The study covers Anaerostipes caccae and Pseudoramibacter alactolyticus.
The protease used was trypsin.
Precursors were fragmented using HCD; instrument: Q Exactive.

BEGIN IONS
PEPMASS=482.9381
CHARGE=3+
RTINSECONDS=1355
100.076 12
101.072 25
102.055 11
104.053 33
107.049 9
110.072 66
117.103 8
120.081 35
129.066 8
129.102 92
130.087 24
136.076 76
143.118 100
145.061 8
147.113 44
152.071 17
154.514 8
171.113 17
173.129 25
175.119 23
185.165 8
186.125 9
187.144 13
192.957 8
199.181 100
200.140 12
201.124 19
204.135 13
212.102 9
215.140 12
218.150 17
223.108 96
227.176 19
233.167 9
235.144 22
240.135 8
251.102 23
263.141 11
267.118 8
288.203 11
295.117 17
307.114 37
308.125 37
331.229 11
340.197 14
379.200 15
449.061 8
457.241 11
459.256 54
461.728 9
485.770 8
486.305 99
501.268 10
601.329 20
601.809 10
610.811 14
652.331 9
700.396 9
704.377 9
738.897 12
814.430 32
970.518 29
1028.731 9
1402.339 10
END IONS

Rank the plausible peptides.
LISYGVNVDPNKK
Assignment confidence: 99%

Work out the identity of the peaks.
147.113 → y1 +K
486.305 → y4 +PNK
601.329 → y5 +D
700.396 → y6 +V
814.430 → y7 +N
970.518 → y9 +GV
485.770 → y9^2+
610.811 → y11^2+ +SY
227.176 → b2 +LI
129.102 → y1-18
130.087 → y1-17
235.144 → y4-17^2+
601.809 → y11-18^2+
459.256 → b4-18
199.181 → a2
308.125 → SYG internal
340.197 → PNK internal
136.076 → Y immonium

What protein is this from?
CDP-glycerol:poly(Glycerophosphate) glycerophosphotransferase (ANACAC_00191, B0M989, Anaerostipes caccae), residues 228 to 240.

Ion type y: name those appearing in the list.
y1, y4, y5, y6, y7, y9 and y11.

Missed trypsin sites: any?
1, namely after K12.

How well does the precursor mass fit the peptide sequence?
The mass error is +3.2 ppm, as the calculated m/z is 482.9366.